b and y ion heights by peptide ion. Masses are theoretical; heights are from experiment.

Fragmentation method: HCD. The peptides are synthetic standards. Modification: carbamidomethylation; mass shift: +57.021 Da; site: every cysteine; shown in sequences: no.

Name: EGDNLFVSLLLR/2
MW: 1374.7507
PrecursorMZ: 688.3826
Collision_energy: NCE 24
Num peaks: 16
175.119 8 y1+
288.203 11 y2+
302.098 2 b3+
401.287 12 y3+
416.141 6 b4+
514.371 10 y4+
529.225 20 b5+
601.403 58 y5+
676.294 9 b6+
700.472 60 y6+
775.362 6 b7+
847.540 100 y7+
960.624 14 y8+
1074.667 5 y9+
1088.562 1 b10+
1189.694 2 y10+

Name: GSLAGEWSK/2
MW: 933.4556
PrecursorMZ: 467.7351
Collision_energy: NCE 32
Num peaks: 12
145.061 9 b2+
147.113 18 y1+
234.145 24 y2+
258.145 13 b3+
329.182 7 b4+
339.166 2 y6++
395.708 4 y7++
420.224 21 y3+
549.267 6 y4+
606.288 73 y5+
677.325 100 y6+
790.409 17 y7+

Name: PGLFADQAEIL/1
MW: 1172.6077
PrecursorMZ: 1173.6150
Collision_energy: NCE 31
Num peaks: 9
155.081 10 b2+
268.166 46 b3+
415.234 22 b4+
486.271 45 b5+
601.298 100 b6+
729.357 35 b7+
800.394 32 b8+
929.436 92 b9+
1042.520 41 b10+

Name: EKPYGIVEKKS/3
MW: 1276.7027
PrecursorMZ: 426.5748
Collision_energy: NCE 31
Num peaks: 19
106.050 6 y1+
234.145 27 y2+
258.145 13 b2+
295.679 29 y5++
352.221 3 y6++
355.198 6 b3+
362.240 28 y3+
380.732 5 y7++
462.263 8 y8++
491.282 37 y4+
510.790 100 y9++
575.282 18 b5+
586.837 7 b10++
590.351 48 y5+
688.366 7 b6+
703.435 3 y6+
760.456 27 y7+
787.435 5 b7+
923.520 13 y8+